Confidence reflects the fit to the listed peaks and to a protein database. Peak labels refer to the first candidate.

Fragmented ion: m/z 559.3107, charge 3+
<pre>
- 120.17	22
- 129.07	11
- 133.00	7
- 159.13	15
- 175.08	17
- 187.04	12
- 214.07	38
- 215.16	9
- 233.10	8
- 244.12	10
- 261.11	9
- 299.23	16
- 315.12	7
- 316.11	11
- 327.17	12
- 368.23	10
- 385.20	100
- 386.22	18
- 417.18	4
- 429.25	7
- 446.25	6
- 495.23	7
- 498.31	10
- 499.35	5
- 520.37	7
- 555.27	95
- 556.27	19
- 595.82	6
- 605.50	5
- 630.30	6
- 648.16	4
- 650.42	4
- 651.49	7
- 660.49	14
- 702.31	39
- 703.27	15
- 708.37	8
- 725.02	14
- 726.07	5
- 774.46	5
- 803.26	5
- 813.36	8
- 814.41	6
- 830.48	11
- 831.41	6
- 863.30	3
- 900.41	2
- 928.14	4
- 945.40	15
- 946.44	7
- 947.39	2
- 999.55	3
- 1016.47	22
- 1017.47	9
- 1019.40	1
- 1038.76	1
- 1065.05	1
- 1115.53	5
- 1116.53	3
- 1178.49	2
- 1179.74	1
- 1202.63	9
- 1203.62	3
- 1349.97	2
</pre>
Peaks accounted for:
| m/z | ion |
|---|---|
| 175.08 | y1 +R |
| 385.20 | y3 +PI |
| 498.31 | y4 +I |
| 555.27 | y5 +G |
| 702.31 | y6 +F |
| 830.48 | y7 +Q |
| 945.40 | y8 +D |
| 1016.47 | y9 +A |
| 1115.53 | y10 +V |
| 1202.63 | y11 +S |
| 214.07 | b3 +GGV |
| 327.17 | b4 +I |
| 1178.49 | b12 |
| 368.23 | y3-NH3 |
| 813.36 | y7-NH3 |
| 999.55 | y9-NH3 |
| 299.23 | a4 |
| 446.25 | a5 |
| 120.17 | immonium F |
| 386.22 | y3 M+1 |
| 556.27 | y5 M+1 |
| 703.27 | y6 M+1 |
| 831.41 | y7 M+1 |
| 946.44 | y8 M+1 |
| 1017.47 | y9 M+1 |
| 1116.53 | y10 M+1 |
| 1203.62 | y11 M+1 |
ID: GGVIFSVADQFGIPIR, confident
Chemical formula: C78H122N20O21 | Theoretical neutral mass: 1674.9093 Da | Error: +0.6 ppm | Intensity explained: 69% | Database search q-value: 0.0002 | Neutral mass: 1674.910 Da | Order taken from the database: G1-V3, P14-I15

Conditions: Digest: trypsin. Precursors were fragmented using HCD; instrument: Orbitrap Fusion. The fragment scans are low resolution (about ±0.5 m/z).